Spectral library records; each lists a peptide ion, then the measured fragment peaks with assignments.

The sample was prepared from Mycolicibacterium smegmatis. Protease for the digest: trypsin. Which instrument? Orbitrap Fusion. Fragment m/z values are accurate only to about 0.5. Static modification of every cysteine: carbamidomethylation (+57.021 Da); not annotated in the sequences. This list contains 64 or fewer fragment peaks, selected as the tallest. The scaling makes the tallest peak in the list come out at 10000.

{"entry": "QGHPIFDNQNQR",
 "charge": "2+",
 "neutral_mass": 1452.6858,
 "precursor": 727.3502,
 "mz_array": [129.1,130.1,138.0,147.1,150.1,152.0,167.1,168.1,175.1,183.1,195.1,197.2,199.3,205.1,211.2,235.1,262.2,278.2,288.1,305.1,306.2,323.2,324.2,383.2,411.3,432.2,453.5,482.3,483.4,488.3,516.2,538.9,553.4,557.1,558.5,566.5,567.5,582.9,626.2,628.4,635.2,639.4,659.4,660.3,661.3,696.0,710.4,718.3,719.0,720.0,774.4,775.4,778.4,828.3,921.5,922.6,1034.5,1035.5,1098.5,1114.6,1115.6,1131.7,1132.6,1133.7],
 "intensity_array": [751,386,495,363,301,357,579,925,1122,827,578,379,707,430,634,1008,2426,1143,843,2529,3577,3301,779,695,706,537,1104,976,429,679,344,359,400,370,354,1262,359,1100,2639,464,1781,449,3386,1625,548,1089,407,557,2393,380,1145,439,387,316,2384,1622,1498,450,357,315,892,10000,6582,1354],
 "assignment": ["","","","","","","","b2-H2O","y1","","","","","","","","","","","b3-H2O","b3-NH3","b3","","","","","","","","","b5-NH3","","","","","y9²⁺","","","","","y10²⁺","","y5","y5+i","","","","precursor-H2O²⁺","","","y6","y6+i","b7-NH3","","y7","y7+i","y8","y8+i","","y9-NH3","","y9","y9+i",""]}
Chance of being right: 0.99

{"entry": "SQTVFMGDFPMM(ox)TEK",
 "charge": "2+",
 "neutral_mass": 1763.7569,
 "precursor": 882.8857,
 "mz_array": [129.2,130.1,147.1,155.1,159.1,169.1,171.1,173.1,175.1,181.1,183.2,185.1,199.1,201.1,213.2,216.1,217.1,247.1,251.2,271.1,273.0,286.1,299.1,300.1,312.2,317.2,365.3,370.2,371.2,377.2,378.2,398.2,399.2,424.9,441.2,451.2,460.3,496.3,524.3,540.3,543.3,606.3,688.3,689.3,732.4,752.3,753.4,787.2,813.5,835.4,836.4,851.5,865.4,899.4,900.5,972.9,1007.5,1008.5,1051.7,1071.5,1072.4,1285.5,1286.5,1350.6],
 "intensity_array": [2579,2421,1780,1337,1561,1703,1631,2160,3462,1803,1387,2417,2097,2989,1662,9802,2015,1419,1514,1464,1611,1511,10000,2198,1398,4579,1338,1768,1657,2261,2070,4077,1592,1568,1369,1377,2502,1435,1544,1633,1546,2331,4766,1528,1530,3734,2057,1722,1711,1657,1827,1534,1426,2752,1814,1412,2561,2453,1677,1573,1632,2914,1472,1429],
 "assignment": ["y1-H2O","","y1","","","","","","","","","","b2-NH3","","","b2","","","","","","","b3-H2O","","","b3","","","","y3","","b4-H2O","","","","","","","y4","","","","","","","y6","y6+i","","","","","","","y7","y7+i","","","","","y9","","","",""]}
Chance of being right: 0.90
Alternative assignments: SQTVFMGDFPM(ox)MTEK (0.05)

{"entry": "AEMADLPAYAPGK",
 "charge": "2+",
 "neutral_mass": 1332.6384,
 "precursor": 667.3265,
 "mz_array": [130.0,141.1,145.1,147.2,155.1,169.1,171.1,173.1,186.2,187.1,201.1,204.3,204.9,211.2,215.2,219.1,240.2,247.2,254.0,274.1,301.2,316.1,318.1,332.1,369.2,372.2,387.2,403.2,441.3,462.1,474.2,500.1,523.3,529.9,535.2,545.4,554.3,555.6,599.0,606.3,625.4,649.5,657.7,703.4,704.4,714.9,724.4,747.3,772.6,795.5,806.0,818.4,819.4,821.9,908.2,908.9,924.6,931.6,1002.4,1018.5,1110.6,1133.5,1197.7,1298.6],
 "intensity_array": [961,1050,2213,1177,1978,1176,1495,10000,2393,1024,9194,1304,969,1688,1339,1353,1013,1261,1732,3018,7637,2297,3818,3159,2041,2329,2393,3650,2886,1282,1490,1367,1893,1320,1854,1958,1504,2566,1808,1142,3408,3354,2620,8457,1984,2205,1475,1589,1771,2103,1403,1052,1046,1096,1174,901,2013,1722,1729,993,2639,1759,2896,1703],
 "assignment": ["","","","y1","","","","a2","y2-H2O","","b2","y2","","","","","","","","","y3","","","b3","","y4","","b4","","","","b5-H2O","","","y5","","","","","y6","","","","y7","y7+i","","","","","","","","","","","","","y9","y10","","","y11","",""]}
Chance of being right: 0.99

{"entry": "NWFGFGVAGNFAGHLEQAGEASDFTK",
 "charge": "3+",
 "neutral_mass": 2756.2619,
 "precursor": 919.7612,
 "mz_array": [120.2,129.1,130.1,136.1,142.1,147.2,159.1,169.1,175.2,185.1,187.1,214.1,239.2,243.1,248.1,249.1,256.1,273.2,274.2,284.2,301.2,302.1,313.2,319.2,391.3,395.2,404.3,431.4,444.2,448.3,460.3,492.4,501.5,505.2,506.4,508.2,510.3,522.1,597.4,616.6,665.3,666.3,668.3,765.9,784.8,798.4,833.2,854.5,897.5,925.5,931.4,940.6,975.8,1015.6,1025.4,1053.7,1127.0,1147.0,1155.8,1156.5,1168.0,1182.6,1229.5,1295.7],
 "intensity_array": [1982,2192,3252,2050,1350,1379,3445,1555,1270,1080,1996,855,1199,853,1377,1015,2810,10000,1298,3005,5459,1372,953,1370,854,2805,1182,845,1033,3096,958,969,935,1068,1020,997,1107,906,1580,978,1083,928,2073,892,938,992,1230,1886,893,2288,1030,872,5415,1019,1066,3235,979,1067,2979,937,938,1251,1482,1338],
 "assignment": ["F immonium","y1-H2O","y1-NH3","","","y1","W immonium","","","","","","","","y2","","","a2","","b2-NH3","b2","","","","","y3","","","","b3","","y4-H2O","","b4","","","y4","","y5","","","","y6","","","","","y8 or y16²⁺","","y9","","","y19²⁺","","y20²⁺","y21²⁺ or y10","y22²⁺","","y23²⁺","","","y11","y24²⁺","y12"]}
Chance of being right: 0.99